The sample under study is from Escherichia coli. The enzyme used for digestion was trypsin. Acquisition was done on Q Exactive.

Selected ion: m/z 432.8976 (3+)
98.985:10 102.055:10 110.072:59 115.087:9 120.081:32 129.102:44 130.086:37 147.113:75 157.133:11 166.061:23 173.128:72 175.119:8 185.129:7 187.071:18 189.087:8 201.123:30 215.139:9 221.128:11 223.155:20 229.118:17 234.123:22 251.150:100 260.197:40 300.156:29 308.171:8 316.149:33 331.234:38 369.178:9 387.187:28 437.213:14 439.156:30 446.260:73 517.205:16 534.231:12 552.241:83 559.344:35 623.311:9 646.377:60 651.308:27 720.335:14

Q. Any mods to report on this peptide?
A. No reportable modification.

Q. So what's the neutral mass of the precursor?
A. Neutral mass: 1295.671 Da; formula: (m/z − 1.00728) × 3.

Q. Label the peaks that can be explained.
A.
immonium E: 102.055
immonium H: 110.072
y(1)-H2O: 129.102
y(1)-NH3: 130.086
y(1): 147.113
int. AL-CO: 157.133
int. SL-CO: 173.128
int. AL: 185.129
int. GE: 187.071
int. SL: 201.123
a(2): 223.155
int. LD: 229.118
b(2): 251.150
y(2): 260.197
int. LDA: 300.156
b(3): 308.171
int. SLD: 316.149
y(3): 331.234
int. SLDA: 387.187
b(4): 437.213
int. HGED: 439.156
y(4): 446.260
b(5)-H2O: 534.231
b(5): 552.241
y(5): 559.344
a(6): 623.311
y(6): 646.377
b(6): 651.308
b(7)-H2O: 720.335

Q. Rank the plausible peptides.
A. LHGEDVSLDALK
How sure: 0.99

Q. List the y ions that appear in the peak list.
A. y1, y2, y3, y4, y5 and y6.

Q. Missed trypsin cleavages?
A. Count: 0.

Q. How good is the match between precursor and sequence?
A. The calculated m/z equals 432.8980; accordingly, the error equals -0.9 ppm.